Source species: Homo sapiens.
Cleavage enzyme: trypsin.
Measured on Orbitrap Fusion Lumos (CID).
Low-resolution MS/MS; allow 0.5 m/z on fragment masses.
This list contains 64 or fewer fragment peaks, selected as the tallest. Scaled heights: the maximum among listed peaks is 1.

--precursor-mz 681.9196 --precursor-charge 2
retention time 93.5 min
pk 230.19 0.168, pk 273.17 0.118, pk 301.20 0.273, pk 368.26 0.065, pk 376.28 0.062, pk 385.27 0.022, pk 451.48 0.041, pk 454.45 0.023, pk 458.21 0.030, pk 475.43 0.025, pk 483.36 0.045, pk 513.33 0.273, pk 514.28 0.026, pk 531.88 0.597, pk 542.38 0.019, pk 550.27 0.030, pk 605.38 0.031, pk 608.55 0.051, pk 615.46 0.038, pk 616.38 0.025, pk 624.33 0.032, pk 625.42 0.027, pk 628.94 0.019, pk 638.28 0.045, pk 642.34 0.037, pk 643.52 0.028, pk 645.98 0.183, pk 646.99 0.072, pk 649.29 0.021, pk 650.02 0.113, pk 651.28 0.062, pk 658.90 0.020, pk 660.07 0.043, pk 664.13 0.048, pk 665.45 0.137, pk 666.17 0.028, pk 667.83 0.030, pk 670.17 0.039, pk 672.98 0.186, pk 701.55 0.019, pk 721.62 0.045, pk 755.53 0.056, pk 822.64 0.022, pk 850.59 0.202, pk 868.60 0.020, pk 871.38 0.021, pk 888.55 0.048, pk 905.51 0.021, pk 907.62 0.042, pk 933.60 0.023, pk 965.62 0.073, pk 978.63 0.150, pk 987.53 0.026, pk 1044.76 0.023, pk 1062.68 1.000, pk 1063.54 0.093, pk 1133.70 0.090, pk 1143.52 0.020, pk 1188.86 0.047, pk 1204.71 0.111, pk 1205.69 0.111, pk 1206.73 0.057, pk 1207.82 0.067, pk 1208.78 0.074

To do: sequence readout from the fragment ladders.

Taking the precursor at m/z 681.9196 with its charge of 2+, we get a neutral mass of 1361.825 Da.

Here is the y series, read from the C-terminus and starting from water plus a proton (19.018):
y(n) 385.27: +366.25 = unidentified residues
y(n) 513.33: +128.06 = a gap consistent with Q, or A + G
y(n) 642.34: +129.01 = E
y(n) 755.53: +113.19 = L/I
y(n) 868.60: +113.07 = L/I
y(n) 965.62: +97.02 = P
y(n) 1062.68: +97.06 = P
Whole peptide (MH+) minus the last y ion: 300.15 = A with the terminal +229.16

Series: b; read from: N-terminus; start: a proton (1.007):
b1 301.20: +300.19 = A with the terminal +229.16
b(n) 608.55: +307.35 = a gap consistent with C(+57.02) + F, or C(+57.02) + M(+15.99)
b(n) 721.62: +113.07 = L/I
b(n) 850.59: +128.97 = E
b(n) 907.62: +57.03 = G
b(n) 978.63: +71.01 = A
b(n) 1188.86: +210.23 = a gap consistent with L/I + P
Between the last b ion and the whole peptide (MH+ - H2O): 155.96 = R

Combined: (tmt)-APPLLEGA[gap 210.23]R. These steps give only the mass of each gap. Each L may be isoleucine.

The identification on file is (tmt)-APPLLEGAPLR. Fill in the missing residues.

- PL: calculated 210.137, observed 210.23
Its calculated mass is 1361.823 Da, and the precursor gives 1361.825.

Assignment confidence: 99%
Matched peaks:
m/z 1062.68: y10
m/z 531.88: y10++
m/z 513.33: y5
m/z 301.20: b1
m/z 850.59: b6
m/z 672.98: precursor-H2O++
m/z 978.63: b8
m/z 273.17: a1
m/z 1063.54: y10 isotope
m/z 965.62: y9
m/z 368.26: y3-NH3
m/z 755.53: y7
m/z 608.55: b4
m/z 1188.86: b10
m/z 721.62: b5
m/z 483.36: y9++
m/z 907.62: b7
m/z 642.34: y6
m/z 624.33: y6-H2O
m/z 514.28: y5 isotope
m/z 385.27: y3
m/z 868.60: y8